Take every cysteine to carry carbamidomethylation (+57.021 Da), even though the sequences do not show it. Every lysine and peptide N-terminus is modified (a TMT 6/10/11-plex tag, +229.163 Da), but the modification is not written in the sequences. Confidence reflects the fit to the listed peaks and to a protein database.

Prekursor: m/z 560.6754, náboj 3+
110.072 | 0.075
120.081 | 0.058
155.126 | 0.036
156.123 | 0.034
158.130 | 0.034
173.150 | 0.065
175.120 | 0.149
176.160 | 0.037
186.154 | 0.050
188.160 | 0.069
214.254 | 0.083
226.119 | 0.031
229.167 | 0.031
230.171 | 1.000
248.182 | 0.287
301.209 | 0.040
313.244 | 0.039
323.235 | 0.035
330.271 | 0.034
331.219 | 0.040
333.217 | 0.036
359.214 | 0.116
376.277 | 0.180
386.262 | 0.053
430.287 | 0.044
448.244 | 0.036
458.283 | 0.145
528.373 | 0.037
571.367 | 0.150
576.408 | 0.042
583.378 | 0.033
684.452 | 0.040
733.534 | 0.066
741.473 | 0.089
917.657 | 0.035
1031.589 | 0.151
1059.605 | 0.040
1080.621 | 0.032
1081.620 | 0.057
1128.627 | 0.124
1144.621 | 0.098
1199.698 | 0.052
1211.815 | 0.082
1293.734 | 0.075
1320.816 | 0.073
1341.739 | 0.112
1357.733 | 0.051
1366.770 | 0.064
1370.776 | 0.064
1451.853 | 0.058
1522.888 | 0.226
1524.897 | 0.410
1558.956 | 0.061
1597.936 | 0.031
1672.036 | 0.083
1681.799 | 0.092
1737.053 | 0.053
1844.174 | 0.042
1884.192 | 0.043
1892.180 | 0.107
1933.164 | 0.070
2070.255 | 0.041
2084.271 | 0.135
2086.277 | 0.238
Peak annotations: y1 +K at 376.28, y2 +K at 733.53, y4 +AL at 917.66, b2 +MS at 448.24, a1 at 333.22, tag ion at 230.17
Best candidate: MSWEALKK (90%)
Modifications: only the fixed ones; Monoisotopic mass: 1679.0049 Da; Cleavages seen: 4 of 7; Taxon: Homo sapiens

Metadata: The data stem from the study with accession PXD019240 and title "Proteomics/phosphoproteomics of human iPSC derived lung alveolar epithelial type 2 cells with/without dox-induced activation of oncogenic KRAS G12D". Species sampled: Homo sapiens. For digestion, trypsin was used. Source instrument: Q Exactive HF-X. Processing: isotope clusters collapsed and converted to charge 1; other peaks left as measured.